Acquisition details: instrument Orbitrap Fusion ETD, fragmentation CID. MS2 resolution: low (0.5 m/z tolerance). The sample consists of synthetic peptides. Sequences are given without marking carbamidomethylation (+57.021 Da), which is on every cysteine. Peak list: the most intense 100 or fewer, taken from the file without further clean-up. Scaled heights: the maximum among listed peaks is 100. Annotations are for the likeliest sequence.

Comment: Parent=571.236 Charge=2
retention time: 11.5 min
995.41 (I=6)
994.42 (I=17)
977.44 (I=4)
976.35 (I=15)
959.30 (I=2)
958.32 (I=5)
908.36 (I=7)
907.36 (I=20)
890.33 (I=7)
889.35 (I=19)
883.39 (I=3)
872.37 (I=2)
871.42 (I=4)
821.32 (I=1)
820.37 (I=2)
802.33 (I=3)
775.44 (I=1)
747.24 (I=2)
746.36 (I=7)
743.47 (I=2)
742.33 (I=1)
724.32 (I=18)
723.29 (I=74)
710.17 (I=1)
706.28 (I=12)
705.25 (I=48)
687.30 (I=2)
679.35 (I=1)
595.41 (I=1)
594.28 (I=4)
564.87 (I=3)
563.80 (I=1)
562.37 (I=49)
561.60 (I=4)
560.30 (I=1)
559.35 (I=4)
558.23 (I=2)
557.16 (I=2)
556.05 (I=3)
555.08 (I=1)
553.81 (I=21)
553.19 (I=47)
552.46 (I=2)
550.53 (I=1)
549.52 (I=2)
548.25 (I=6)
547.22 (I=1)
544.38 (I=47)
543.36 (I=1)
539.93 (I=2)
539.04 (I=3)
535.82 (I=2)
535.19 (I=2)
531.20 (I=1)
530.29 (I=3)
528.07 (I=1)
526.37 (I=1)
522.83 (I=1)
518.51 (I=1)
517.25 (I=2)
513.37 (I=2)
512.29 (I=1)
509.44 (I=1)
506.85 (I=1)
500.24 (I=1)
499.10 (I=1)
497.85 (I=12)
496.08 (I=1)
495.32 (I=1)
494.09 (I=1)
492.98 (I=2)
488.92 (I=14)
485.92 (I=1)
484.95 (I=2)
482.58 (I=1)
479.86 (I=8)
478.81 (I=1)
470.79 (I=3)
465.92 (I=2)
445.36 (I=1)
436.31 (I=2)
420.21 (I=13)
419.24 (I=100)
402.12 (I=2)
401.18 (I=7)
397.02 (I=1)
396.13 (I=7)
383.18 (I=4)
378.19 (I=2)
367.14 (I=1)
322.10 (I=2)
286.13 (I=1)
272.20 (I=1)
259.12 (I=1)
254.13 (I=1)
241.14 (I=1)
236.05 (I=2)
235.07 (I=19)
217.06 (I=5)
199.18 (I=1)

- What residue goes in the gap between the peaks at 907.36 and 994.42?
  Observed difference: 87.06. Matching residue: serine (S). Residue mass: 87.03.

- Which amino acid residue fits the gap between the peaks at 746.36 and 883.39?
  The gap amounts to 137.03; the matching residue is histidine (H) at residue mass 137.06.

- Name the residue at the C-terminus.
  That is glutamate (E).

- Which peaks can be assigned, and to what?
  235.07,y2+
419.24,y4+
548.25,y5+
746.36,y7+
883.39,y8+
396.13,b3+
594.28,b5+
723.29,b6+
820.37,b7+
907.36,b8+
994.42,b9+
217.06,y2-H2O+
401.18,y4-H2O+
530.29,y5-H2O+
705.25,b6-H2O+
802.33,b7-H2O+
889.35,b8-H2O+
976.35,b9-H2O+
488.92,b9-H2O++
497.85,b9++ or y9-H2O++
562.37,p-H2O++
397.02,b3+ isotope
402.12,y4-H2O+ isotope
420.21,y4+ isotope
531.20,y5-H2O+ isotope
595.41,b5+ isotope
706.28,b6-H2O+ isotope
724.32,b6+ isotope
747.24,y7+ isotope
821.32,b7+ isotope
890.33,b8-H2O+ isotope
908.36,b8+ isotope
977.44,b9-H2O+ isotope
995.41,b9+ isotope

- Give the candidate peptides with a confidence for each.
  EEHPTEPSSE [0.99]

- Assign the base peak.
  Assignment for m/z 419.24: y4+, i.e. the last 4 residues (PSSE), charge 1+.

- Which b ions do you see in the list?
  b3, b5, b6, b7, b8 and b9.